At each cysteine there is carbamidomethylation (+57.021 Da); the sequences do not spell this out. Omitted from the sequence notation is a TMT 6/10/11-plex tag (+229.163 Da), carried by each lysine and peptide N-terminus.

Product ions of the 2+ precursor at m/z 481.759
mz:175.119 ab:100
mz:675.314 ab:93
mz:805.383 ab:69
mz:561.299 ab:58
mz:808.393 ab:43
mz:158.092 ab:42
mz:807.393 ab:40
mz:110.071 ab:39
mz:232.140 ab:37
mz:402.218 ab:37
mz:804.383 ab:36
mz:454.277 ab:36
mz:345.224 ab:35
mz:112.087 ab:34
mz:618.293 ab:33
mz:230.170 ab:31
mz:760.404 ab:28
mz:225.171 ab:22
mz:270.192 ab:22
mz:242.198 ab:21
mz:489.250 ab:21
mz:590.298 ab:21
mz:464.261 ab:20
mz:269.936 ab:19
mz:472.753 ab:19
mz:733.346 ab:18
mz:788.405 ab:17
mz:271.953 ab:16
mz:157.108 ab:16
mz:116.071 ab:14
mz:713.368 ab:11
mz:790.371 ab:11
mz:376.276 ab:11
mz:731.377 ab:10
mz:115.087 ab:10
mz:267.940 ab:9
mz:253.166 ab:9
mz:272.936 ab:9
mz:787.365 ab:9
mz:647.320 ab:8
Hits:
1. GDSEGLR, confident
PTMs: only the fixed ones; Molecular formula: C36[13C]4H68N11[15N]O15; Calculated monoisotopic mass: 961.5032 Da; Share of listed intensity explained: 54%; Bonds covered: 5 of 6; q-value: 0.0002; Organism: Mus musculus; Observed mass: 961.503 Da
Peak labels:
mz:175.119 ab:100 label:y1
mz:675.314 ab:93 label:b5
mz:805.383 ab:69 label:none
mz:561.299 ab:58 label:y5
mz:808.393 ab:43 label:none
mz:158.092 ab:42 label:y1-NH3
mz:807.393 ab:40 label:none
mz:110.071 ab:39 label:none
mz:232.140 ab:37 label:none
mz:402.218 ab:37 label:b2
mz:804.383 ab:36 label:none
mz:454.277 ab:36 label:none
mz:345.224 ab:35 label:y3
mz:112.087 ab:34 label:imm R-NH3
mz:618.293 ab:33 label:b4
mz:230.170 ab:31 label:tag ion
mz:760.404 ab:28 label:a6
mz:225.171 ab:22 label:none
mz:270.192 ab:22 label:y2-H2O
mz:242.198 ab:21 label:none
mz:489.250 ab:21 label:b3
mz:590.298 ab:21 label:a4
mz:464.261 ab:20 label:none
mz:269.936 ab:19 label:none
mz:472.753 ab:19 label:precursor-H2O(2+)
mz:733.346 ab:18 label:none
mz:788.405 ab:17 label:b6
mz:271.953 ab:16 label:none
mz:157.108 ab:16 label:y1-H2O
mz:116.071 ab:14 label:none
mz:713.368 ab:11 label:none
mz:790.371 ab:11 label:none
mz:376.276 ab:11 label:none
mz:731.377 ab:10 label:none
mz:115.087 ab:10 label:none
mz:267.940 ab:9 label:none
mz:253.166 ab:9 label:none
mz:272.936 ab:9 label:none
mz:787.365 ab:9 label:none
mz:647.320 ab:8 label:a5

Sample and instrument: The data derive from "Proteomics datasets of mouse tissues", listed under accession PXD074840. The sample originates from Mus musculus. The sample: strain: C57BL/6N; sex: male and female mixed in TMT set. Proteolysis: trypsin. Recorded with HCD fragmentation (instrument: Orbitrap Exploris 240).